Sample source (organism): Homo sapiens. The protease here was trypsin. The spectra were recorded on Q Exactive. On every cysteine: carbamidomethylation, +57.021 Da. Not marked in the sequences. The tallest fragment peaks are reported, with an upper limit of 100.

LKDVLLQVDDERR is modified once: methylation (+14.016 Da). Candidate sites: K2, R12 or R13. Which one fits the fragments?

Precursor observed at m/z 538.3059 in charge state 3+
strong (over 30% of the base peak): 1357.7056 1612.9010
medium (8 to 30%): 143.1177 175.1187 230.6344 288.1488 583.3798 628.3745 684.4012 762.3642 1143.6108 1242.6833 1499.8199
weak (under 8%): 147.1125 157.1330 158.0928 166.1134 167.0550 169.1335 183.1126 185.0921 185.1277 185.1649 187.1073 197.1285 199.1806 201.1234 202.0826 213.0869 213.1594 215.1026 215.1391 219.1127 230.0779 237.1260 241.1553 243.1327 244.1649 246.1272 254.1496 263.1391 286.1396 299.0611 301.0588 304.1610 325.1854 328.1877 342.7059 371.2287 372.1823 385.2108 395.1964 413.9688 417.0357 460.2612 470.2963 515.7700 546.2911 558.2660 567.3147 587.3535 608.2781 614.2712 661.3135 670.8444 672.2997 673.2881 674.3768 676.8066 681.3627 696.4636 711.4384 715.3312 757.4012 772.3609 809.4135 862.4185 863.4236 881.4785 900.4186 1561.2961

The site of modification is K2; the peptide is LK[+14.0157]DVLLQVDDERR. Supporting ion data: y3^2 at 230.6344, y10 at 1242.6833 and y11 at 1357.7056. Fit: K2, not R12. Supporting ion data: y1 at 175.1187, y10 at 1242.6833 and y11 at 1357.7056. Fit: K2, not R13.

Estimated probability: 85%
Ions assigned:
175.1187  y1
166.1134  y2^2
460.2612  y3
230.6344  y3^2
288.1488  y4^2
395.1964  y6^2
515.7700  y8^2
1143.6108  y9
1242.6833  y10
1357.7056  y11
1499.8199  y12
371.2287  b3
470.2963  b4
583.3798  b5
696.4636  b6
158.0928  y1-NH3
558.2660  y4-NH3
672.2997  y5-H2O
673.2881  y5-NH3
772.3609  y6-NH3
900.4186  y7-NH3
670.8444  y11-NH3^2
1612.9010  precursor
328.1877  DVL internal